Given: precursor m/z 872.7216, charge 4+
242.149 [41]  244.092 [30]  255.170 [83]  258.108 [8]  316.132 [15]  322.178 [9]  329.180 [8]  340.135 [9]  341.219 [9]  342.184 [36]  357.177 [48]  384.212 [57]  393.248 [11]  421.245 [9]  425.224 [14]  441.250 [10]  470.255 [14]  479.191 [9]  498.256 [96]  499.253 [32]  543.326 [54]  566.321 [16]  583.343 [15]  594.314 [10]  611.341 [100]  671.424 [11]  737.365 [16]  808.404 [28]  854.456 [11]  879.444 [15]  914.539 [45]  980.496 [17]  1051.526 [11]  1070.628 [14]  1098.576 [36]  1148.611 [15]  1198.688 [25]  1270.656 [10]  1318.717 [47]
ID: (ac)-VLENILQPMIVSGMLEHETIQGVSGVKPTGLR (low, 40%) / something unlisted (low, 60%)
Peak labels:
m/z 242.149: internal LQ
m/z 244.092: internal EN
m/z 255.170: b_2
m/z 341.219: internal NIL
m/z 342.184: internal PMI
m/z 357.177: internal LEN
m/z 384.212: b_3
m/z 441.250: internal PMIV
m/z 498.256: b_4
m/z 543.326: y_5
m/z 583.343: a_5
m/z 594.314: b_5-NH3
m/z 611.341: b_5
m/z 671.424: y_6
m/z 914.539: y_9
m/z 1070.628: y_11
m/z 1098.576: y_21^2+
m/z 1198.688: y_12

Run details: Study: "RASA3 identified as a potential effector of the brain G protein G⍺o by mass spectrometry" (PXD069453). Sample: Mus musculus. Sample details: material: whole brain lysate immunoprecipitate; treatment: anti-Gαo IP, GTPγS; dose: 100 µM nucleotide; extract: gel plug in-gel tryptic digest. Proteolysis: trypsin. Analysis was carried out on Q Exactive Plus.